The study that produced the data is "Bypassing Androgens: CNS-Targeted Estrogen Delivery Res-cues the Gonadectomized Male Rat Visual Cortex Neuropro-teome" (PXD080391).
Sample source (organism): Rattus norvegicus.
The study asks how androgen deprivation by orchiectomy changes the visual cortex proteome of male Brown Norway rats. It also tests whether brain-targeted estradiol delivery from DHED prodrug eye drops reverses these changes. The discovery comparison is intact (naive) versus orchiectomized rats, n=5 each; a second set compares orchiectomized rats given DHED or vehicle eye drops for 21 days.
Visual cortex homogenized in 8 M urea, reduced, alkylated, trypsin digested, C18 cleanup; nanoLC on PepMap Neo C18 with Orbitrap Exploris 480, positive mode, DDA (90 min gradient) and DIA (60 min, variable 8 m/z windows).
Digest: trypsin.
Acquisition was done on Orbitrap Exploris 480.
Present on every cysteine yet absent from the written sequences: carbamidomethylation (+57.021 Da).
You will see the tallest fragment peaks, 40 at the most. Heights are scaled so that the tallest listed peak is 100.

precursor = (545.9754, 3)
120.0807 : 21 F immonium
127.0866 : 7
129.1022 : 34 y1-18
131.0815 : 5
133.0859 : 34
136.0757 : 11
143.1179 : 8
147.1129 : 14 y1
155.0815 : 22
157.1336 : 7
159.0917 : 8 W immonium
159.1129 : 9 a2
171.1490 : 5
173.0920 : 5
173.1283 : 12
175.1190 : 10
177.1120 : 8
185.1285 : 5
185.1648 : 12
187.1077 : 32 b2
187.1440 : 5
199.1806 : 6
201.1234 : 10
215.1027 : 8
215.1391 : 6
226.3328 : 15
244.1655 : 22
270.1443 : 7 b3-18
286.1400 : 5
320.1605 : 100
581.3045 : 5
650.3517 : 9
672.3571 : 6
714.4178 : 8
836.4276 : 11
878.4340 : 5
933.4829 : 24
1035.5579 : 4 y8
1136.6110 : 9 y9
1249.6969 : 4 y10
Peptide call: VSTVLTAQKDLFWK, 90%
Modifications: none; Calculated monoisotopic mass: 1634.9032 Da; Precursor error: +0.7 ppm; Matched intensity: 27%; Backbone bonds with an ion: 5 of 13; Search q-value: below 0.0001; Precursor neutral mass: 1634.904 Da